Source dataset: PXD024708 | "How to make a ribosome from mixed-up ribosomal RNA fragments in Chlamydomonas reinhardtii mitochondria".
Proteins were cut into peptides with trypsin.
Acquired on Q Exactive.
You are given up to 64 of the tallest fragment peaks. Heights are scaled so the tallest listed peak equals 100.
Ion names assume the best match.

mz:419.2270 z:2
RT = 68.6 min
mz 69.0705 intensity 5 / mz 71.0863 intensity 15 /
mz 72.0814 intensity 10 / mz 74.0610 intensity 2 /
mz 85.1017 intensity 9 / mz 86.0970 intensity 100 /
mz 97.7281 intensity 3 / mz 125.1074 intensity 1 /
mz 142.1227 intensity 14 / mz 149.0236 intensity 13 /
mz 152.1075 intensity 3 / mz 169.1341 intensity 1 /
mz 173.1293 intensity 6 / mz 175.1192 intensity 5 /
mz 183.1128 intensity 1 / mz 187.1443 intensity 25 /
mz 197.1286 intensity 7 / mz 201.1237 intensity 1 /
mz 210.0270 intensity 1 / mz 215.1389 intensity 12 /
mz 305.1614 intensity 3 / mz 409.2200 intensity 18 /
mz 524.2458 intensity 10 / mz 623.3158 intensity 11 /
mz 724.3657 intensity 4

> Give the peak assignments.
175.12: y1 +R, 409.22: y3 +SF, 524.25: y4 +D, 623.32: y5 +V, 724.37: y6 +T, 215.14: b2 +IT, 305.16: y2-NH3, 197.13: b2-H2O, 187.14: a2, 173.13: int(TV-CO), 183.11: int(TV-H2O), 201.12: int(TV), 72.08: imm(V), 74.06: imm(T), 86.10: imm(L/I)

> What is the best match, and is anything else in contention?
* ITVDSFR (prob. 0.98)

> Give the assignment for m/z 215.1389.
The peak at m/z 215.1389 is b2: the first 2 residues (IT), charge 1+.

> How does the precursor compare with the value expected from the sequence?
We calculate m/z 419.2269, so the error is +0.3 ppm.

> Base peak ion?
You are looking at imm(L/I) at m/z 86.0970, which corresponds to the immonium ion of leucine or isoleucine.

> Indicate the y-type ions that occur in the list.
y1, y3, y4, y5 and y6.